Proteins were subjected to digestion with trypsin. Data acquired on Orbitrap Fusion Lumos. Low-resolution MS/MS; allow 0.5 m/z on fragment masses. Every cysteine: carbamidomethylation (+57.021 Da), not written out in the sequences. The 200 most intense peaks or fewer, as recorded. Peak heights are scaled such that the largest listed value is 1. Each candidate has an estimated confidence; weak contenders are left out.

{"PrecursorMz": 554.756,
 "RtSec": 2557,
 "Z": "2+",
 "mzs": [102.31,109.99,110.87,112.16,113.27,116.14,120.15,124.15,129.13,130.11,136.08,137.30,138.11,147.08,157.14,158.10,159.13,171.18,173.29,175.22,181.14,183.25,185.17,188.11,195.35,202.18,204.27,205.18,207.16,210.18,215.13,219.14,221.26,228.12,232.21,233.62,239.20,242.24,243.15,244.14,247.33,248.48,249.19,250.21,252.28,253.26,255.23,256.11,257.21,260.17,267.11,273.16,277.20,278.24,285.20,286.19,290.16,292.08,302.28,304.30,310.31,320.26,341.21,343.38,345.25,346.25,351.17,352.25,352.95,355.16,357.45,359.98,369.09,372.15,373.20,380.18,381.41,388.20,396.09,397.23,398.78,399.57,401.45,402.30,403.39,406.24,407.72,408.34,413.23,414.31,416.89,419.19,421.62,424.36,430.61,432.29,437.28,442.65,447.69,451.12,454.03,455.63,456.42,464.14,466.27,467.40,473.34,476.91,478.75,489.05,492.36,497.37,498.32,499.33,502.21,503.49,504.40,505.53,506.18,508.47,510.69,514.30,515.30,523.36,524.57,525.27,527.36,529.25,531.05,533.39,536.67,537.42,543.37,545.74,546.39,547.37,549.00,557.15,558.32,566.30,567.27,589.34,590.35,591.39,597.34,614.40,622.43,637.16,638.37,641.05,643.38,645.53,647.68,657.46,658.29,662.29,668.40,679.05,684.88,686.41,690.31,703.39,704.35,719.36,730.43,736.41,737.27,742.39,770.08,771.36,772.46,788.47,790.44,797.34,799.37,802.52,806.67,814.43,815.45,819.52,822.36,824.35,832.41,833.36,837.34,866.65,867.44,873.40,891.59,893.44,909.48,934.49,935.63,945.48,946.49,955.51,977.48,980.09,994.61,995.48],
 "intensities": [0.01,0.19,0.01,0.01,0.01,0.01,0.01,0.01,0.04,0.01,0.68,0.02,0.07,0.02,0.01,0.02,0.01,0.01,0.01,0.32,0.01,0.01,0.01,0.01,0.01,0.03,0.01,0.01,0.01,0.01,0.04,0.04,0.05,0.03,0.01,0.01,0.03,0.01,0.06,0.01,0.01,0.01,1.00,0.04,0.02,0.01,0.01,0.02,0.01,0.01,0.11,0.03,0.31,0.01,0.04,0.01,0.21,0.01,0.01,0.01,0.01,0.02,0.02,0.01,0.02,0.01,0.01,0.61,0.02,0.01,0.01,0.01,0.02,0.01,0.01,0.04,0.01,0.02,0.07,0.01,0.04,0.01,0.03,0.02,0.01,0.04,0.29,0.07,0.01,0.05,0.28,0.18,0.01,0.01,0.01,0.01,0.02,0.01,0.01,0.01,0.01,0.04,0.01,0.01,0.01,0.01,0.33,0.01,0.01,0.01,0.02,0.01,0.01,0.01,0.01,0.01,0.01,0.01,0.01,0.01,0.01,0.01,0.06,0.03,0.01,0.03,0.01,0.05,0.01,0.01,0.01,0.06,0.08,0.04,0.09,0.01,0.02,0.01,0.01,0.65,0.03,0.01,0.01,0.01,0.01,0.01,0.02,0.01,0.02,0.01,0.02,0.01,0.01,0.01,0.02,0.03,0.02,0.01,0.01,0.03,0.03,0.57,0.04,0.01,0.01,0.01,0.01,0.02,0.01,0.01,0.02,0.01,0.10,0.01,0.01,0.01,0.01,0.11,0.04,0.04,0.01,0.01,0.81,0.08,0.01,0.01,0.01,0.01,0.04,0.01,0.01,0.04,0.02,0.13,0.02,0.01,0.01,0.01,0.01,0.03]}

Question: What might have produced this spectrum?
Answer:
1. YLEHFEDR [0.99]

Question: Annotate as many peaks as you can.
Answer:
109.99: imm H
158.10: y1-NH3
175.22: y1
249.19: a2
273.16: y2-NH3
277.20: b2
290.16: y2
352.25: y5 2+
406.24: b3
407.72: y6-H2O 2+
416.89: y6 2+
419.19: y3
473.34: y7 2+
515.30: a4
525.27: b4-H2O
543.37: b4
545.74: precursor-H2O 2+
566.30: y4
567.27: y4 isotope
686.41: y5-NH3
690.31: b5
703.39: y5
704.35: y5 isotope
814.43: y6-H2O
819.52: b6
832.41: y6
833.36: y6 isotope
934.49: b7
935.63: b7 isotope
945.48: y7
946.49: y7 isotope